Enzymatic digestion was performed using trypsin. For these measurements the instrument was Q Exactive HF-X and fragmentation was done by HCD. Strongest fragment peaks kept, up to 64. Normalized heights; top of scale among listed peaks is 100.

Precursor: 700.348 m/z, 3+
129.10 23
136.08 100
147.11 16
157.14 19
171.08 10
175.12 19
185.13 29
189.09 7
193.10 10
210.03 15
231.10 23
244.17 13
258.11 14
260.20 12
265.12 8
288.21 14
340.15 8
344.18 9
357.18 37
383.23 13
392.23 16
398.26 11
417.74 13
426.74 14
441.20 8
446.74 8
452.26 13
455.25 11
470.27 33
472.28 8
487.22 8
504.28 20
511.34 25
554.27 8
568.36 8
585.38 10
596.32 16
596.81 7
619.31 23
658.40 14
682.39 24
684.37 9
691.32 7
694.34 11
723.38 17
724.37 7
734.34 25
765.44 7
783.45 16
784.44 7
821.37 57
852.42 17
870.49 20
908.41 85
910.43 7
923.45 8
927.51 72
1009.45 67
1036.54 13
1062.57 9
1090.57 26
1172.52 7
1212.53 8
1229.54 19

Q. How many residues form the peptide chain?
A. The peptide is 19 residues long.

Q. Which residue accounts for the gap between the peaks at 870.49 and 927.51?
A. The gap amounts to 57.02; the matching residue is glycine (G) at residue mass 57.02.

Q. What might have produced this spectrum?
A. RQLIGNTSGYTSSDDSELR
Confidence in the match: very high
Alternative assignments: none

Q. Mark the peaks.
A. 136.08 -> Y immonium, 171.08 -> int TS-H2O, 175.12 -> y1, 189.09 -> int TS, 265.12 -> int YT, 288.21 -> y2, 383.23 -> b7-H2O^2, 392.23 -> b7^2, 398.26 -> b3, 426.74 -> b8-H2O^2, 455.25 -> b9-H2O^2, 504.28 -> y4, 511.34 -> b4, 568.36 -> b5, 596.32 -> b11^2, 619.31 -> y5, 694.34 -> precursor-H2O^3, 734.34 -> y6, 783.45 -> b7, 821.37 -> y7, 870.49 -> b8, 908.41 -> y8, 927.51 -> b9, 1009.45 -> y9, 1090.57 -> b10, 1172.52 -> y10, 1212.53 -> y11-NH3, 1229.54 -> y11